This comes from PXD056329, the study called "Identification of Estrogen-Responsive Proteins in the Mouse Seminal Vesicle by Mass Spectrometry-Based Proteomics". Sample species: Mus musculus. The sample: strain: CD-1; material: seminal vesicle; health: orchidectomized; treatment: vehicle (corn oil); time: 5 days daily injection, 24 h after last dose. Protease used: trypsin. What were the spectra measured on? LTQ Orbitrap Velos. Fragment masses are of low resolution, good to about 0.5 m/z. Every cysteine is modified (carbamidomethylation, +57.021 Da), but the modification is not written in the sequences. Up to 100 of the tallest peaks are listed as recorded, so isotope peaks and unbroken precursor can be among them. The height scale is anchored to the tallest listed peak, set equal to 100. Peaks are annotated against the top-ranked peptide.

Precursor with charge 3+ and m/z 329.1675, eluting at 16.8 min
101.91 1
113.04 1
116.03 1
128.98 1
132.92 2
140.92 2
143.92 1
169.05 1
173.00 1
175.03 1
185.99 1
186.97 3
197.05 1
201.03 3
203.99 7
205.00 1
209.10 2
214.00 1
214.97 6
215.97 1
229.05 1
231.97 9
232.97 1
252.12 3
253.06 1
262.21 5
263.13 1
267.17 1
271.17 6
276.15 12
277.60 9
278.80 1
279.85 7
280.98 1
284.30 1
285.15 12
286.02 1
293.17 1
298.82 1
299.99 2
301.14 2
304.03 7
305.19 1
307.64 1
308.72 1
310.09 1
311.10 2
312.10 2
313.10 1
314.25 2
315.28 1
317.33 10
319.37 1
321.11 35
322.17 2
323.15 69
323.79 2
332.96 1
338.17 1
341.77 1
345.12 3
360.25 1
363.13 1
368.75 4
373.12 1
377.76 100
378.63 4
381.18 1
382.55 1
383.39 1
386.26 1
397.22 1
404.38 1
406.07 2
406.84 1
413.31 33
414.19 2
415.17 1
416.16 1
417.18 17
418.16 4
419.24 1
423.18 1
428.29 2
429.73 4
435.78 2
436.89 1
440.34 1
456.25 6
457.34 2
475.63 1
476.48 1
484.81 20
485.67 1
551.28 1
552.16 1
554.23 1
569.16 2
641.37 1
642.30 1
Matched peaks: 132.92 (a1) | 203.99 (a2) | 231.97 (b2) | 276.15 (b5-H2O++ or y7+++) | 277.60 (y4++) | 285.15 (b5++) | 304.03 (y2) | 321.11 (y5++) | 323.15 (p-H2O+++) | 345.12 (b3) | 377.76 (y6++) | 413.31 (y7++) | 417.18 (y3) | 418.16 (y3 iso1)
What it could be:
  CALSHLER	very high, 99%
Monoisotopic mass: 984.4811 Da
Share of listed intensity explained: 67%
Bond coverage: 6 of 7
Peptide ends: one end was not made by the enzyme